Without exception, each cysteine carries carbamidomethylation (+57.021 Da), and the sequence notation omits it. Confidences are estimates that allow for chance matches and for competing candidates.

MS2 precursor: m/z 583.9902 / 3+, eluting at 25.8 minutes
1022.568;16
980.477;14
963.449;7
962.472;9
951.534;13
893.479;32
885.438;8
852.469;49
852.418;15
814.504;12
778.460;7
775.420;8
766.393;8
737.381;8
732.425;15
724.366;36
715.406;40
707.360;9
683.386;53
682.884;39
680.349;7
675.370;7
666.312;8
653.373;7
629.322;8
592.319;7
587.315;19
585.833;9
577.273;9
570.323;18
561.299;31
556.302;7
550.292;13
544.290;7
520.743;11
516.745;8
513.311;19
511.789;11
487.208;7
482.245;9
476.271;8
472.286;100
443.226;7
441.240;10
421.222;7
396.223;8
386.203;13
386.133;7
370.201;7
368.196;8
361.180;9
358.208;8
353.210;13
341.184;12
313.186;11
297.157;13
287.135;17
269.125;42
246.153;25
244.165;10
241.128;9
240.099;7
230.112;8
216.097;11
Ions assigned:
mz,ion
472.286,y4
587.315,y5
715.406,y6
358.208,y6²⁺
852.469,y7
951.534,y8
476.271,y8²⁺
1022.568,y9
511.789,y9²⁺
682.884,y13²⁺
732.425,y14²⁺
216.097,b3
287.135,b4
386.203,b5
443.226,b6
556.302,b7
269.125,b4-H2O
368.196,b5-H2O
230.112,int ASA
341.184,int KDP
683.386,y13²⁺+i
Putative peptide: GASAVGLTAAVHKDPVTR - near certain, 99%
Formula: C75H128N24O24
Calculated mass: 1748.9533 Da
Precursor error: -2.6 ppm
Matched intensity: 50%
Neutral mass: 1748.949 Da
Probable co-eluting peptide: AIQQYTVDAR [z=2] - y2 246.153, b3 313.186, y3 361.180, y5 561.299, y7 852.418, y8 980.477

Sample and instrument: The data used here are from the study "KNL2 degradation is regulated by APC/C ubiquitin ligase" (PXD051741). The sample derives from Arabidopsis thaliana. Sample details: extract: IgG bead affinity purification, in-gel tryptic digest. The peptides come from proteins digested with trypsin. The mass spectrometer was maXis.